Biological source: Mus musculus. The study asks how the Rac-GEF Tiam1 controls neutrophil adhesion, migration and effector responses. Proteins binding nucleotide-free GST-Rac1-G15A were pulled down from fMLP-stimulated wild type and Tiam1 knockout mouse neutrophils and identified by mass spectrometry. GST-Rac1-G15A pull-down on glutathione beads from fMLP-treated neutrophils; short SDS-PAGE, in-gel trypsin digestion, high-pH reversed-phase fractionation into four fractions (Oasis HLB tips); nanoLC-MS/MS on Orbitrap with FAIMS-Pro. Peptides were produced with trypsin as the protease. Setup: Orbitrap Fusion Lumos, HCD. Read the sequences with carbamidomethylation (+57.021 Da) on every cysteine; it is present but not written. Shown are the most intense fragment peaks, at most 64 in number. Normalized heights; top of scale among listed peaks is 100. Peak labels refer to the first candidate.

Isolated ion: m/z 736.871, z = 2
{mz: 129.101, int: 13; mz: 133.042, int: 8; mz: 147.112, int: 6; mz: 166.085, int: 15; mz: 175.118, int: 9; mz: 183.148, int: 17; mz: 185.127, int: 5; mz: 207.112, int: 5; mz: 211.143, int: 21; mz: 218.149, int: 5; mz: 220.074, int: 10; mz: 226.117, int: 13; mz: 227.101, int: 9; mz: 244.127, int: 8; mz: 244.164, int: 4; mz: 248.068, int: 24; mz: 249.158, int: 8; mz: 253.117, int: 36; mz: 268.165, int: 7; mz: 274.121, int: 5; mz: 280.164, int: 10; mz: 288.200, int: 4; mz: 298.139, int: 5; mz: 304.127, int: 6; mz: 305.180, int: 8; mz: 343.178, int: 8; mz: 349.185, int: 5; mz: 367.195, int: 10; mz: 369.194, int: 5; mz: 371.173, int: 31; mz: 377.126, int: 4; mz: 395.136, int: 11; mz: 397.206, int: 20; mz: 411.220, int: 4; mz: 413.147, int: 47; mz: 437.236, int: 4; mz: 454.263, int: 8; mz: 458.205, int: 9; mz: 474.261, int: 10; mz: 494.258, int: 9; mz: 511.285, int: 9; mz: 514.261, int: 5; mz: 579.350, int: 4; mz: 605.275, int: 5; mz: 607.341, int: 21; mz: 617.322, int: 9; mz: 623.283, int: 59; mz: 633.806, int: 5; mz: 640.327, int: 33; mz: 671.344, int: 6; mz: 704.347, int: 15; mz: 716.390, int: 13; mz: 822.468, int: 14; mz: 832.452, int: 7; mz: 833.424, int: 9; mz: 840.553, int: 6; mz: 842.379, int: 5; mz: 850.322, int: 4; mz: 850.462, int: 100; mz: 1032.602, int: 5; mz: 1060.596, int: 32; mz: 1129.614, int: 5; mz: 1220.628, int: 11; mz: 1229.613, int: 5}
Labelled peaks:
y1 +F 166.085
y2 +S 253.117
y3 +C 413.147
y5 +PI 623.283
y7 +PI 833.424
y11 1229.613
b2 +DK 244.127
b5 +PVA 511.285
b6 +E 640.327
b7++ +P 369.194
b8 +I 850.462
b9++ +P 474.261
b10 +I 1060.596
b11 +C 1220.628
y3-H2O 395.136
y5-H2O 605.275
b2-H2O 226.117
b2-NH3 227.101
b5-NH3 494.258
b8-H2O 832.452
a8 822.468
a10 1032.602
internal-PI-CO 183.148
internal-PI 211.143
internal-CS-CO 220.074
internal-CS 248.068
internal-PVA 268.165
internal-IC 274.121
internal-AEP 298.139
internal-PIC 371.173
internal-PVAE 397.206
internal-AEPI 411.220
internal-EPIP 437.236
internal-PICS 458.205
internal-PVAEPI 607.341
Imm-C(cam) 133.042
Match: DKPVAEPIPICSF
Estimated confidence: near certain
Mods: only the fixed ones
Formula: C67H105N15O20S
Protein match: Histone acetyltransferase KAT6A (Kat6a, Q8BZ21)
Position in protein: 199-211
Order not fixed by the main ion series: D1-K2, P3-A5